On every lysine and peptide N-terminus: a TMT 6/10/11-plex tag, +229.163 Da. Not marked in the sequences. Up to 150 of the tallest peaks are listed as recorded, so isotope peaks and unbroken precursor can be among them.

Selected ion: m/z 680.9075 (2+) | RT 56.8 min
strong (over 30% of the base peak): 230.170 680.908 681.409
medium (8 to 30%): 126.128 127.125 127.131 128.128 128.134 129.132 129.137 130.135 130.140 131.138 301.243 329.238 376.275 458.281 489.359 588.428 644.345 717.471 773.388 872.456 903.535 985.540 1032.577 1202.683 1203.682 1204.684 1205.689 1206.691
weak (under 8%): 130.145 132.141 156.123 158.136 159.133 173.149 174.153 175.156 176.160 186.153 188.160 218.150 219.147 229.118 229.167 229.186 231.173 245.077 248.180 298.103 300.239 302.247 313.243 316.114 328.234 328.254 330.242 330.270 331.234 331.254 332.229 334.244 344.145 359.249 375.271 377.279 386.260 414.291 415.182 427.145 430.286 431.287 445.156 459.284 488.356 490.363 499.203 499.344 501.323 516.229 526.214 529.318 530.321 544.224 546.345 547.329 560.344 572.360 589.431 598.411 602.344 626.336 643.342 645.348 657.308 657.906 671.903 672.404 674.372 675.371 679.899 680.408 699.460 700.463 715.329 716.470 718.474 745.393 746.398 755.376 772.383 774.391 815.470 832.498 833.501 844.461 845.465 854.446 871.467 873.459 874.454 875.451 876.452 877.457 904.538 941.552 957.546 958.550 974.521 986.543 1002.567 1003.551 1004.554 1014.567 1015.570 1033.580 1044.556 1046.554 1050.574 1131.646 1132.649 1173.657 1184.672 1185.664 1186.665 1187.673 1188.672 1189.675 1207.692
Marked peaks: 126.128: tag reporter, 127.125: tag reporter, 127.131: tag reporter, 128.128: tag reporter, 128.134: tag reporter, 129.132: tag reporter, 129.137: tag reporter, 130.135: tag reporter, 130.140: tag reporter, 130.145: tag reporter, 131.138: tag reporter, 132.141: tag reporter isotope, 229.118: internal EV, 230.170: cleaved tag, 231.173: cleaved tag isotope, 245.077: internal DE, 298.103: internal EAD-18, 301.243: a1, 302.247: a1 isotope, 316.114: internal EAD, 329.238: b1, 330.242: b1 isotope, 344.145: internal DEV, 359.249: y1-17, 376.275: y1, 377.279: y1 isotope, 415.182: internal ADEV, 430.286: a2, 431.287: a2 isotope, 445.156: internal EADE, 458.281: b2, 459.284: b2 isotope, 489.359: y2, 490.363: y2 isotope, 501.323: a3, 529.318: b3, 530.321: b3 isotope, 588.428: y3, 589.431: y3 isotope, 626.336: b4-18, 644.345: b4, 645.348: b4 isotope, 671.903: precursor-18(2+), 672.404: precursor-18(2+) isotope, 680.908: precursor(2+), 681.409: precursor(2+) isotope, 699.460: y4-18, 700.463: y4-18 isotope, 717.471: y4, 718.474: y4 isotope, 745.393: a5, 746.398: a5 isotope, 755.376: b5-18, 773.388: b5, 774.391: b5 isotope, 815.470: y5-17, 832.498: y5, 833.501: y5 isotope, 844.461: a6, 845.465: a6 isotope, 854.446: b6-18, 872.456: b6, 873.459: b6 isotope, 903.535: y6, 904.538: y6 isotope, 957.546: a7, 958.550: a7 isotope, 985.540: b7, 986.543: b7 isotope, 1014.567: y7-18, 1015.570: y7-18 isotope, 1032.577: y7, 1033.580: y7 isotope
What it could be:
  VEADEVLK, 99%
Elemental formula: C55[13C]8H107N11[15N]2O19
Precursor mass error: -0.8 ppm
Explained intensity: 85%
Bond coverage: 7 of 7
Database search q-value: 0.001
Observed mass: 1359.800 Da
Order not shown by the fragments: none

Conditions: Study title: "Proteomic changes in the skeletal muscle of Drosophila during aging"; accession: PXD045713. Origin (species): Drosophila melanogaster. Experimental condition: run type: fraction series; strain: w1118; material: thorax (skeletal muscle), male; mixed conditions: age 1 week and 8 weeks; fraction: 3. Digestion of the proteins employed trypsin. MS2 spectra: HCD, acquired on Orbitrap Fusion.